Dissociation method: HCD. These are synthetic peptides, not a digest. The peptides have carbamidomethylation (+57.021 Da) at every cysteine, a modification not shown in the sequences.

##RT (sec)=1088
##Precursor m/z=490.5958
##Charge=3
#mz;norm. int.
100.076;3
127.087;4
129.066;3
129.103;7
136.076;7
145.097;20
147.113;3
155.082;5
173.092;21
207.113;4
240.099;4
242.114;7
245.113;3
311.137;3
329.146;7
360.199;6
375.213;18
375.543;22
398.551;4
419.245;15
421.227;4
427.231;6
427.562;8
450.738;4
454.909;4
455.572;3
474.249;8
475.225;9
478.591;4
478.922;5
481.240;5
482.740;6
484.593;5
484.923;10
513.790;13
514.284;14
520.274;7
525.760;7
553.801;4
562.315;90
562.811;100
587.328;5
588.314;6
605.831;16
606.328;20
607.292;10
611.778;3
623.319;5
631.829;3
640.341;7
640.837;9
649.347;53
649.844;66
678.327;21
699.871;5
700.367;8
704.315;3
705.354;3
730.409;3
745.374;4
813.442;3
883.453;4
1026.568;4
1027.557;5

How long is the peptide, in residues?
Residues: 14.

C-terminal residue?
Arginine (R).

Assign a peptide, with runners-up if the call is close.
ATSSPPDKVLNGQR
Assignment confidence: secure

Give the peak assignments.
145.097 a2; 155.082 b2-H2O; 173.092 b2; 242.114 b3-H2O; 329.146 b4-H2O; 360.199 y3; 484.593 precursor-H2O^3; 484.923 precursor-NH3^3; 513.790 y9^2; 553.801 y10-NH3^2; 562.315 y10^2; 587.328 y5; 605.831 y11^2; 606.328 y11^2 iso1; 640.341 y12-H2O^2; 640.837 y12-NH3^2; 649.347 y12^2; 649.844 y12^2 iso1; 699.871 y13^2; 700.367 y13^2 iso1; 883.453 b9; 1026.568 y9

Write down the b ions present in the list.
b2 and b9.

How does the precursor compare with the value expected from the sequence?
Theoretical m/z = 490.5951, thus error = +1.5 ppm.